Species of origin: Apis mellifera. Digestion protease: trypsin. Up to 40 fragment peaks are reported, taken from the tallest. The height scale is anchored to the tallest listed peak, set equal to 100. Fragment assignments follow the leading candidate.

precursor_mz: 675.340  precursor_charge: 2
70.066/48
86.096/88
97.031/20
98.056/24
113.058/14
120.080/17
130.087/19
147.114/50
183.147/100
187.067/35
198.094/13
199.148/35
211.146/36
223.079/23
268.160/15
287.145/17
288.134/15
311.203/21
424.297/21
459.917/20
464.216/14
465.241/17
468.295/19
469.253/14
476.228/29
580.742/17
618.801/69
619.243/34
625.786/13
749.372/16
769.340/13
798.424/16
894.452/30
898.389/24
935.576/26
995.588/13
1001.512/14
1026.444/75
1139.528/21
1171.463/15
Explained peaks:
70.066: imm P
86.096: imm L/I
120.080: imm F
130.087: y1-NH3
147.114: y1
183.147: a2
187.067: internal AD
211.146: b2
268.160: internal PIG
464.216: y4
476.228: y9-H2O(2+)
618.801: y12(2+)
769.340: y7
898.389: y8
1001.512: b10
1026.444: y10
1139.528: y11
Peptide call: IPIGAESFADAMK [high, 99%]
Calculated mass: 1348.6697 Da
Share of listed intensity explained: 59%
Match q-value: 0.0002
Taxon: Apis mellifera
Cleavage: one end was not made by the enzyme
Order taken from the database: G4-A5, S7-A9, A11-M12